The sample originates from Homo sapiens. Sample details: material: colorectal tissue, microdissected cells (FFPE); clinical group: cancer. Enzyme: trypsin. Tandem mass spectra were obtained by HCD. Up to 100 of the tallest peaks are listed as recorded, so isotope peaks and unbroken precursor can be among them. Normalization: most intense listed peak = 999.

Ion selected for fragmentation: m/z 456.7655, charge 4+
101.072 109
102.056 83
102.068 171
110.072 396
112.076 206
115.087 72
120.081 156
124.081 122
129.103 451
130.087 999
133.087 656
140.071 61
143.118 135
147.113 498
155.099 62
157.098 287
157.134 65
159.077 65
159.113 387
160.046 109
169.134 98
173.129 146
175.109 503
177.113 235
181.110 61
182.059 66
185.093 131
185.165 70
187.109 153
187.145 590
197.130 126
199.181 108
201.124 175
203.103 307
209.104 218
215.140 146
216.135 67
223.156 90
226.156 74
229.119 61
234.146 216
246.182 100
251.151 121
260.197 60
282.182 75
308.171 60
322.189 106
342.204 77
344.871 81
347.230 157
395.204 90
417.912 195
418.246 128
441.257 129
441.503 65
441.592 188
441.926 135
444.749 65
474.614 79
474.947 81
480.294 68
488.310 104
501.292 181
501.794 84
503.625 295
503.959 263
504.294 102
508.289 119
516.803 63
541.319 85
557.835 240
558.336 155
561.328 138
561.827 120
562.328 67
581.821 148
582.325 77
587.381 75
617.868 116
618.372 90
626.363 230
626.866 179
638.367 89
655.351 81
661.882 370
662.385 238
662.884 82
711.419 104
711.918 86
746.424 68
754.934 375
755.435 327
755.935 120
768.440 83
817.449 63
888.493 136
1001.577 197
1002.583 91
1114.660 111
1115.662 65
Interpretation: TTISVAHLLAARQDLSK
Reliability: secure, 99%
Molecular formula: C79H138N24O25
Calculated mass: 1823.0265 Da
Error: +3.5 ppm
Explained intensity: 71%
Backbone bonds with an ion: 14 of 16
Source protein: Protein FAM98A (FAM98A, Q8NCA5)
Protein positions: 261-277
Peak assignments: y1-NH3 = 130.09 | int(TI-CO) = 187.15 | a2 = 175.11 | y1 = 147.11 | y1-H2O = 129.10 | imm H = 110.07 | int(SV-CO) = 159.11 | y14++ = 754.93 | y12++ = 661.88 | y14++ iso1 = 755.44 | b2 = 203.10 | y14+++ = 503.63 | y14+++ iso1 = 503.96 | y10++ = 557.84 | y12++ iso1 = 662.39 | y11++ = 626.36 | int(AH) = 209.10 | y2 = 234.15 | y9 = 1001.58 | y11+++ = 417.91 | y12+++ = 441.59 | y9++ = 501.29 | y11++ iso1 = 626.87 | int(IS) = 201.12 | y3 = 347.23 | y10++ iso1 = 558.34 | int(SV) = 187.11 | int(IS-CO) = 173.13 | int(TI) = 215.14 | y8 = 888.49 | y12+++ iso1 = 441.93 | b2-H2O = 185.09 | y11+++ iso1 = 418.25 | int(TI-H2O) = 197.13 | int(HL) = 251.15 | y14++ iso2 = 755.94 | b12++ = 617.87 | y10 = 1114.66 | imm Q = 101.07 | int(AHL) = 322.19 | y13++ = 711.42 | y14+++ iso2 = 504.29 | y9 iso1 = 1002.58 | b12++ iso1 = 618.37 | int(SVAH) = 395.20 | int(HL-CO) = 223.16 | y13++ iso1 = 711.92 | y15+++ = 541.32 | y9++ iso1 = 501.79 | y12++ iso2 = 662.88 | y13+++ iso1 = 474.95 | y13+++ = 474.61 | y6 = 746.42 | y2-H2O = 216.14 | y8++ = 444.75 | y10 iso1 = 1115.66 | y7 = 817.45 | int(AH-CO) = 181.11 | int(DL) = 229.12 | int(VAH) = 308.17